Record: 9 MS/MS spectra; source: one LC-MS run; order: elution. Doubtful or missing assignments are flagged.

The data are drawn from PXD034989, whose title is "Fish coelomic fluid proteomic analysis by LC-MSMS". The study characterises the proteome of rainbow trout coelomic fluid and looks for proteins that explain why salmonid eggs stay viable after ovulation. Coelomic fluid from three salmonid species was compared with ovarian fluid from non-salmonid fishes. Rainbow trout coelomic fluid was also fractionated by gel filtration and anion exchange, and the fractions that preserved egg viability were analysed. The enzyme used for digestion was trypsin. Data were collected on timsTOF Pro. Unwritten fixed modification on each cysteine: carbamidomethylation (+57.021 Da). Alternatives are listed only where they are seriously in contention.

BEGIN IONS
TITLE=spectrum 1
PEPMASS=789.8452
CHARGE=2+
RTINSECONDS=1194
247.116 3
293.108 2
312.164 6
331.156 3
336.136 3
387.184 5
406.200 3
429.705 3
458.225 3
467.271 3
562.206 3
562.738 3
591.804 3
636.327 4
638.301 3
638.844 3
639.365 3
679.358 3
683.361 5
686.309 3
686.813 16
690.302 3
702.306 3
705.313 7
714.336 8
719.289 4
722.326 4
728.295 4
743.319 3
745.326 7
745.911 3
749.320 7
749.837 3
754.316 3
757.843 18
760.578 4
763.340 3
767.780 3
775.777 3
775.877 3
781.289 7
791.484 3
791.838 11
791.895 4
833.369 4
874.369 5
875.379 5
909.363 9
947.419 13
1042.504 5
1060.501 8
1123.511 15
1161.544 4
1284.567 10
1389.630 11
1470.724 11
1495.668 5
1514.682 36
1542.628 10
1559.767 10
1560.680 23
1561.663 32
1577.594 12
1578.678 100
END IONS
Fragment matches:
ion	m/z
y5+	705.313
y6+ +Q	833.369
y7+ +N	947.419
y8+ +L	1060.501
y9+ +T	1161.544
y10++ +N	638.301
y11+ +N	1389.630
b7+	874.369
y3-H2O+	387.184
y8-H2O+	1042.504
y11-H2O++	686.309
y11-NH3++	686.813
b6-H2O+	728.295
p-CH4SO++	757.843
p+	1578.678
b7+ 13C	875.379
Suggested sequence: [+42.0106]-M[+15.9949]NNTLNQHYEEK
Assignment confidence: 99%
Elemental formula: C65H99N19O25S | Intensity explained: 40% | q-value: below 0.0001 | Observed mass: 1577.676 Da | Order not shown by the fragments: H8-K12

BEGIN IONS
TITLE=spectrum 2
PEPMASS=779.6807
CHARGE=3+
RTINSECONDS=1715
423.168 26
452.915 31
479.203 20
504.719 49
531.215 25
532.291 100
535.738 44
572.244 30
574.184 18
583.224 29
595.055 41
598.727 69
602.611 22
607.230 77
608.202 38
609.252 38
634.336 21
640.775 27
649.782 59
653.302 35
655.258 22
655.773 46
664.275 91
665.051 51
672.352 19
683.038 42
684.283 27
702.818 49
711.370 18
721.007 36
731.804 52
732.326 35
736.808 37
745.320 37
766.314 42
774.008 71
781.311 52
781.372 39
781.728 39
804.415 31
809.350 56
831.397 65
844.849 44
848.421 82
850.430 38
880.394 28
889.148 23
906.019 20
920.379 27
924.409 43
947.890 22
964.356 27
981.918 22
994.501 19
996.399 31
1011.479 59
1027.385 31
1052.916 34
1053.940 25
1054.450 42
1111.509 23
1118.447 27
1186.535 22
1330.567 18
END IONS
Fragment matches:
ion	m/z
y4+	532.291
y7+ +QST	848.421
y8+ +Y	1011.479
b5+	583.224
b6+ +T	684.283
b10++	607.230
b12++ +IY	745.320
b13++ +Q	809.350
y7-NH3+	831.397
b10-NH3++	598.727
b11-NH3++	655.258
b12-NH3++	736.808
p-NH3+++	774.008
Suggested sequence: CPSTHTYHNDIYQSTPPYR
Assignment confidence: 90%
Elemental formula: C102H145N29O33S | Intensity explained: 30% | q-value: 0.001 | Observed mass: 2336.020 Da | Order not shown by the fragments: C1-H5, Y7-D10, S14-T15, P16-R19

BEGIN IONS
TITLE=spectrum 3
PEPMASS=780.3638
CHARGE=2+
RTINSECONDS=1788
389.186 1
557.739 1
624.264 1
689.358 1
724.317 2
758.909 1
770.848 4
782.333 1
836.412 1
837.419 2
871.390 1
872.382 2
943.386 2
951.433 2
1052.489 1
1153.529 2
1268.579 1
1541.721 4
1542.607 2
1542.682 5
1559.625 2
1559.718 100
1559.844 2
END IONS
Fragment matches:
ion	m/z
y6+	689.358
y7+ +F	836.412
y8+ +D	951.433
y9+ +T	1052.489
y10+ +T	1153.529
y11+ +D	1268.579
b6+	724.317
b7+ +F	871.390
b9++ +QD	557.739
b3-H2O+	389.186
p+	1559.718
Suggested sequence: KYDTTDFQDEAVK
Assignment confidence: 90%
Elemental formula: C68H102N16O26 | Intensity explained: 81% | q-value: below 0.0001 | Observed mass: 1558.713 Da | Order not shown by the fragments: K1-Y2, Q8-D9, E10-K13

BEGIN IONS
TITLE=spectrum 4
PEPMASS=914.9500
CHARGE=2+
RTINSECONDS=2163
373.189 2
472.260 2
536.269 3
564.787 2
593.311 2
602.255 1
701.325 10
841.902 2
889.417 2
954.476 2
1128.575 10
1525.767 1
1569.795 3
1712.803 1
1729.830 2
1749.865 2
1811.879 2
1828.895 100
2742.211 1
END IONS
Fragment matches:
ion	m/z
y4+	536.269
y9+	1128.575
y9++	564.787
y13+	1569.795
y14+ +C	1729.830
b3+ +VCL	373.189
b4+ +V	472.260
b6+ +ND	701.325
b8+ +PR	954.476
b14++	841.902
y14-NH3+	1712.803
p+	1828.895
PRPQN internal	593.311
Suggested sequence: VCLVNDPRPQNPYEK
Assignment confidence: 99%
Elemental formula: C79H125N23O25S | Intensity explained: 94% | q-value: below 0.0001 | Observed mass: 1827.885 Da | Order not shown by the fragments: N5-D6, P7-R8, P9-N11, P12-E14

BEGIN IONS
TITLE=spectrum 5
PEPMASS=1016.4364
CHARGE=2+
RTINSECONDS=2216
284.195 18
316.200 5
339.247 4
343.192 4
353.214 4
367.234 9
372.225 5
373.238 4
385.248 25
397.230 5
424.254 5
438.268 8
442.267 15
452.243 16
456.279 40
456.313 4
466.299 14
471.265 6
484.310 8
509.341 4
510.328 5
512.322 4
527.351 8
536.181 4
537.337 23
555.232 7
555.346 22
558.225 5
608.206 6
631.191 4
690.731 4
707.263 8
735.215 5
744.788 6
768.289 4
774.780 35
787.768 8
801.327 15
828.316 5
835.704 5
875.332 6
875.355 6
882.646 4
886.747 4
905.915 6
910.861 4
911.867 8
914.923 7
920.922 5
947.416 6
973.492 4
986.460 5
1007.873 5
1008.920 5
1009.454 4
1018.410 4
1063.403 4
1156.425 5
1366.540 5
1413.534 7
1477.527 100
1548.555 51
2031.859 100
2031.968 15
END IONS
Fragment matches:
ion	m/z
y6+	801.327
y11++	690.731
y12+ +P	1477.527
y13+ +A	1548.555
y13++	774.780
b3+ +IVA	284.195
b4+ +T	385.248
b5+ +V	484.310
b6+ +A	555.346
b4-H2O+	367.234
b5-H2O+	466.299
b6-H2O+	537.337
a5+	456.313
a6+	527.351
p+	2031.859
Suggested sequence: IVATVAPCCSGDM[+15.9949]VTCM[+15.9949]K
Assignment confidence: 90%
Elemental formula: C80H138N22O29S5 | Intensity explained: 58% | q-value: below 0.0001 | Observed mass: 2030.858 Da | Order not shown by the fragments: I1-A3, C8-D12, M13-K18

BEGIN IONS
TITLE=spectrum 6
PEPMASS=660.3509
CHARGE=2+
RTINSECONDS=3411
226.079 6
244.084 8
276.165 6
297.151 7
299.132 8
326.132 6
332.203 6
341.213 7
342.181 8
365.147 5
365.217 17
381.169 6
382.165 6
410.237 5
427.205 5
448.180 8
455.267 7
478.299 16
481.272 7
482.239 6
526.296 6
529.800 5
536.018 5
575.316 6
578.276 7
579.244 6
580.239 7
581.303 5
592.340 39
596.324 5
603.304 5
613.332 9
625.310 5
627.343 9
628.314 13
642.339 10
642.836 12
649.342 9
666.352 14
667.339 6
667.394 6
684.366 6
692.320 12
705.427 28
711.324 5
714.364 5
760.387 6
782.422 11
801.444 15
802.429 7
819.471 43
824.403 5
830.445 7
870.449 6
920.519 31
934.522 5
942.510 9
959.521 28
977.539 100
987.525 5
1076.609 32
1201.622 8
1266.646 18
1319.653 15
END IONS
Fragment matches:
ion	m/z
y3+ +AFK	365.217
y4+ +L	478.299
y5+ +N	592.340
y6+ +L	705.427
y7+ +N	819.471
y7++	410.237
y8+ +T	920.519
y9+ +G	977.539
y10+ +V	1076.609
y5-NH3+	575.316
y9-H2O+	959.521
y10-H2O++	529.800
b2-H2O+	226.079
b3-NH3+	326.132
b7-NH3+	711.324
Suggested sequence: ENVGTNLNLAFK
Assignment confidence: 99%
Elemental formula: C58H94N16O19 | Intensity explained: 49% | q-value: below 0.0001 | Observed mass: 1318.687 Da | Order not shown by the fragments: E1-N2, A10-K12

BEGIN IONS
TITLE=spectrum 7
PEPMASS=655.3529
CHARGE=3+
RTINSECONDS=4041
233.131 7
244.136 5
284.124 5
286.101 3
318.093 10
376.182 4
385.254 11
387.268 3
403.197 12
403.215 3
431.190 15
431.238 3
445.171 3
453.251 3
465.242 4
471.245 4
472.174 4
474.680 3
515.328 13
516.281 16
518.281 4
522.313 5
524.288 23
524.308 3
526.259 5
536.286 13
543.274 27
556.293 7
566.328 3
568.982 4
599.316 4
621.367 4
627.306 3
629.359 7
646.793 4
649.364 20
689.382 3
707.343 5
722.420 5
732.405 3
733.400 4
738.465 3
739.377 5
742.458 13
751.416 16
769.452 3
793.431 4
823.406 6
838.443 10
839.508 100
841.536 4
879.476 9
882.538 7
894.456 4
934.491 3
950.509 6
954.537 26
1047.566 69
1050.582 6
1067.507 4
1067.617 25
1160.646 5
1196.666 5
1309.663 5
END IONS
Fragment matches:
ion	m/z
y3+ +PIR	385.254
y4+ +H	522.313
y6+ +TQ	751.416
y7+ +Q	879.476
y8+ +A	950.509
y9+ +P	1047.566
y9++	524.288
y10+ +I	1160.646
y6-H2O+	733.400
y7-H2O++	431.238
b6-CH4SO+	627.306
a2+	233.131
PAD internal	284.124
DFL internal	376.182
PADF internal	431.190
PAQTQ internal	526.259
Suggested sequence: M[+15.9949]IPADFLIPAQTQHPIR
Assignment confidence: 90%
Elemental formula: C89H142N24O24S | Intensity explained: 30% | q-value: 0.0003 | Observed mass: 1963.037 Da | Order not shown by the fragments: M1-L7, T12-Q13, P15-R17

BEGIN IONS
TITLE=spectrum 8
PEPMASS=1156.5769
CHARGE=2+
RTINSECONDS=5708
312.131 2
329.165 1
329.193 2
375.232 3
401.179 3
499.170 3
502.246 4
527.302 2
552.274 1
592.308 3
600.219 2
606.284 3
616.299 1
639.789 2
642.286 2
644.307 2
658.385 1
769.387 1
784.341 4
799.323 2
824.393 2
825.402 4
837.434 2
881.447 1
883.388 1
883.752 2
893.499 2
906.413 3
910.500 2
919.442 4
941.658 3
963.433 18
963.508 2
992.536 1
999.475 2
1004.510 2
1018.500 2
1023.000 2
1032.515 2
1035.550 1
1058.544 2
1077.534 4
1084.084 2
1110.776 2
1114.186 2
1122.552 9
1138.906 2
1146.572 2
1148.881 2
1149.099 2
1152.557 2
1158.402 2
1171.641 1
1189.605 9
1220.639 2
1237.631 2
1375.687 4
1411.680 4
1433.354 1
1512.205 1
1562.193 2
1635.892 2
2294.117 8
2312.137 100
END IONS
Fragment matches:
ion	m/z
y3+ +TVR	375.232
y8+	906.413
y9+ +G	963.433
y11+ +LI	1189.605
y12+ +W	1375.687
y18++	1018.500
b5+	606.284
b7+ +AF	824.393
p+	2312.137
Suggested sequence: LYSNQAFLWLIGDAEDTTVR
Assignment confidence: 90%
Elemental formula: C105H158N26O33 | Intensity explained: 53% | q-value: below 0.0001 | Source protein: Deoxyribonuclease (dnase1l1, A0ABM3CQD5) | Position in protein: 211-230 | Observed mass: 2311.139 Da | Order not shown by the fragments: L1-Y2, S3-Q5, A6-F7, D13-T17, T18-R20

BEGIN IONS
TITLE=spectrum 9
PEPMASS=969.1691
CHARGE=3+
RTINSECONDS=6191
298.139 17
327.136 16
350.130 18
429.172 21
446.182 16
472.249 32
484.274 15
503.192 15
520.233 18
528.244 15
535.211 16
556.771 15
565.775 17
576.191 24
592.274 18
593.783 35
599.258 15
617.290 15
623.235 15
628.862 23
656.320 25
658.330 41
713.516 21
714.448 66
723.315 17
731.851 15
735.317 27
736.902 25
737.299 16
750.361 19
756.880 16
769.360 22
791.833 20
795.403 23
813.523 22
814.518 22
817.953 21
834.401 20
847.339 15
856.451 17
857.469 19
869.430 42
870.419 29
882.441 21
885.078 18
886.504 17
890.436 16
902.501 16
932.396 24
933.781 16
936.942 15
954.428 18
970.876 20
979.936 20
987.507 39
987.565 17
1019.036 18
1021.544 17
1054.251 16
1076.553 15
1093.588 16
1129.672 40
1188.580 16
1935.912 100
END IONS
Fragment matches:
ion	m/z
y7+	714.448
y8+ +V	813.523
y12++	628.862
y20++	1019.036
b7+	869.430
Suggested sequence: WLAQQQNPYGGFASTQDTVVALQALAK
Assignment confidence: 60%
Observed mass: 2904.485 Da